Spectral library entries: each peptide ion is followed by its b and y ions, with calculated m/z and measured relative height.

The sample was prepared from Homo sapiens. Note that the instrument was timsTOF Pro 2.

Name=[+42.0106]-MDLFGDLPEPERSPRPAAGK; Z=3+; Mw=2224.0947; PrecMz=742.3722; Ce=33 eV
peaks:
289.085 / 379 b2
402.169 / 424 b3
443.261 / 281 y5
549.238 / 434 b4
606.259 / 160 b5
696.373 / 281 y13 2+
721.286 / 36 b6
752.915 / 274 y14 2+
810.429 / 385 y15 2+
834.370 / 238 b7
838.939 / 999 y16 2+
912.474 / 353 y17 2+
969.016 / 349 y18 2+
1026.529 / 611 y19 2+
1165.644 / 359 y11

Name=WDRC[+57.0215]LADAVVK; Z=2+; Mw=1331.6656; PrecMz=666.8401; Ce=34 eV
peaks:
246.181 / 999 y2
345.250 / 525 y3
416.287 / 394 y4
531.314 / 700 y5
802.366 / 460 b6
875.466 / 372 y8
917.393 / 576 b7
988.431 / 452 b8
1087.499 / 576 b9
1186.567 / 467 b10

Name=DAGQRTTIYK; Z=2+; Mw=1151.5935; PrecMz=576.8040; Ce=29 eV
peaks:
310.176 / 505 y2
528.253 / 505 b5
730.348 / 385 b7
843.432 / 999 b8
966.537 / 292 y8
1006.495 / 228 b9

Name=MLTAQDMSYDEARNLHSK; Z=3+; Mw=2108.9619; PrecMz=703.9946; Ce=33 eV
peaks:
234.145 / 87 y2
245.132 / 332 b2
346.180 / 400 b3
371.204 / 107 y3
413.238 / 297 y7 2+
417.217 / 117 b4
598.331 / 107 y5
616.805 / 138 y10 2+
660.302 / 231 b6
660.321 / 231 y11 2+
725.841 / 181 y12 2+
754.432 / 200 y6
783.354 / 645 y13 2+
847.384 / 330 y14 2+
882.902 / 999 y15 2+
933.426 / 867 y16 2+
954.512 / 128 y8
982.435 / 214 b17 2+
989.968 / 204 y17 2+
1069.538 / 87 y9
1319.634 / 72 y11
1450.674 / 99 y12
1565.701 / 119 y13

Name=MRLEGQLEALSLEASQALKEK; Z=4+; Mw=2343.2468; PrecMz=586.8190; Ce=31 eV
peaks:
138.581 / 51 y2 2+
414.723 / 170 b7 2+
502.275 / 420 y9 2+
530.276 / 136 b4
587.297 / 420 b5
602.333 / 511 y11 2+
694.393 / 431 y13 2+
715.356 / 897 b6
758.914 / 999 y14 2+
828.440 / 517 b7
874.499 / 897 y8
957.482 / 221 b8
1003.542 / 437 y9
1028.519 / 153 b9
1116.626 / 335 y10

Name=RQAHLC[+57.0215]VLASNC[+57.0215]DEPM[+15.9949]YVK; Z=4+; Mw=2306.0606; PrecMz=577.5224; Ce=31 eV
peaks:
247.135 / 510 b4 2+
303.677 / 526 b5 2+
327.170 / 333 y5 2+
383.693 / 440 b6 2+
409.245 / 358 y3
433.227 / 559 b7 2+
449.205 / 386 y7 2+
489.769 / 395 b8 2+
493.263 / 576 b4
525.287 / 728 b9 2+
529.220 / 514 y8 2+
556.280 / 551 y4
568.803 / 645 b10 2+
606.347 / 308 b5
625.825 / 317 b11 2+
653.333 / 999 y5
705.840 / 748 b12 2+
763.354 / 456 b13 2+
766.378 / 247 b6
782.375 / 230 y6
865.446 / 296 b7
897.402 / 547 y7
907.910 / 37 y15 2+
978.530 / 267 b8
1057.433 / 136 y8
1136.599 / 222 b10

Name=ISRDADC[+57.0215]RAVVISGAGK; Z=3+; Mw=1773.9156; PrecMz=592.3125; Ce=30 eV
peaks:
204.134 / 246 y2
275.171 / 299 y3
332.193 / 181 y4
419.225 / 173 y5
472.251 / 165 b4
487.727 / 258 b8 2+
523.246 / 209 b9 2+
532.309 / 106 y6
559.311 / 999 y11 2+
572.780 / 278 b10 2+
622.314 / 250 b11 2+
631.377 / 284 y7
652.343 / 136 y13 2+
658.315 / 936 b6
678.856 / 205 b12 2+
709.856 / 207 y14 2+
722.372 / 260 b13 2+
730.446 / 193 y8
750.883 / 242 b14 2+
786.402 / 564 b15 2+
787.907 / 95 y15 2+
801.483 / 183 y9
814.912 / 676 b16 2+

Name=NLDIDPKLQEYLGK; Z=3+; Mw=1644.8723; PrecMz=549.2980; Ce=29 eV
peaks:
228.134 / 178 b2
240.644 / 304 y4 2+
317.218 / 137 y3
343.161 / 239 b3
456.245 / 95 b4
480.282 / 153 y4
489.785 / 198 y8 2+
538.311 / 999 y9 2+
571.272 / 158 b5
595.824 / 223 y10 2+
609.324 / 176 y5
652.366 / 196 y11 2+
668.325 / 162 b6
709.880 / 642 y12 2+
737.383 / 117 y6
766.422 / 220 y13 2+
850.467 / 113 y7
909.504 / 88 b8
978.562 / 79 y8
1075.615 / 164 y9
1190.642 / 95 y10

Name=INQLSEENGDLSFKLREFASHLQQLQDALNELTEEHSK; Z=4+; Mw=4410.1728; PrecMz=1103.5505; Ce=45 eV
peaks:
356.193 / 921 b3
371.204 / 791 y3
469.277 / 808 b4
500.246 / 625 y4
556.309 / 782 b5
629.289 / 408 y5
730.337 / 530 y6
844.928 / 999 b15 2+
877.931 / 921 y15 2+
922.979 / 704 b16 2+
972.463 / 530 y8
1086.506 / 495 y9
1146.067 / 704 y20 2+
1270.627 / 382 y11
1385.654 / 712 y12

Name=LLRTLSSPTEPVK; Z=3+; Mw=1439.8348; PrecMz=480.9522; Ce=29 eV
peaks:
335.692 / 894 y6 2+
343.234 / 999 y3
383.277 / 870 b3
472.277 / 725 y4
484.324 / 491 b4
573.324 / 942 y5
597.408 / 967 b5
598.338 / 354 b11 2+
664.383 / 886 y12 2+
670.377 / 790 y6
684.440 / 975 b6
757.409 / 419 y7
771.472 / 886 b7
844.441 / 669 y8
957.525 / 548 y9
1098.615 / 798 b10